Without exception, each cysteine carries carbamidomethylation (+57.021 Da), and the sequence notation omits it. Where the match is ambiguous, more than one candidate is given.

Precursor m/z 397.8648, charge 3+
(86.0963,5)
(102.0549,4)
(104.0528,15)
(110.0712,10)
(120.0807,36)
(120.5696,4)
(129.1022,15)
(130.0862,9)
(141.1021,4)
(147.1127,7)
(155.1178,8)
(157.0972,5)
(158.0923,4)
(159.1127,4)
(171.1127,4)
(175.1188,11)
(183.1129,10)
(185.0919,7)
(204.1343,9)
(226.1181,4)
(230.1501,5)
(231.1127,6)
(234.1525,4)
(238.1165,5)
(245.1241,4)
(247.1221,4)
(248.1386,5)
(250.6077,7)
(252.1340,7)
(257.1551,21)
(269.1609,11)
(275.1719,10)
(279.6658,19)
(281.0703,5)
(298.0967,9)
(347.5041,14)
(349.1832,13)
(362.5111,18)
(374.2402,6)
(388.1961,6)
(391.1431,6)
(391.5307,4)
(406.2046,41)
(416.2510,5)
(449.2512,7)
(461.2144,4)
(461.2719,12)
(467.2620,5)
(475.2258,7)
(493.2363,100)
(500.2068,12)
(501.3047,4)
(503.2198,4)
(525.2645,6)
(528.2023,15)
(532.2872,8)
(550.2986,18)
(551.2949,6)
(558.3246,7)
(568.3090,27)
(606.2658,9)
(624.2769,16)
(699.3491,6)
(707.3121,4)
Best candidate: [Delta:H(2)C(2)]-KNPTTMSGSSR, probability 0.75 / something else, probability 0.25
Observed mass: 1190.573 Da
What each peak is:
Imm-M 104.0528
b1 155.1178
y1-NH3 158.0923
y1 175.1188
y5-H2O++ 238.1165
y2-NH3 245.1241
y5++ 247.1221
b2-NH3 252.1340
b2 269.1609
y3 349.1832
y4-H2O 388.1961
y4 406.2046
b4-H2O 449.2512
b4 467.2620
y5-H2O 475.2258
y5 493.2363
b5-H2O 550.2986
b5 568.3090
y6-H2O 606.2658
y6 624.2769
b6 699.3491
y7-H2O 707.3121

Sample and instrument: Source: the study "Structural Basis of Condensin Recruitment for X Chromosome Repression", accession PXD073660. Organism(s): Caenorhabditis elegans. Recorded for this sample: treatment: BS3 cross-linking; dose: 0.5 mM BS3; extract: in-gel trypsin digest of cross-linked bands. Protein cleavage by trypsin. Which instrument? Orbitrap Ascend.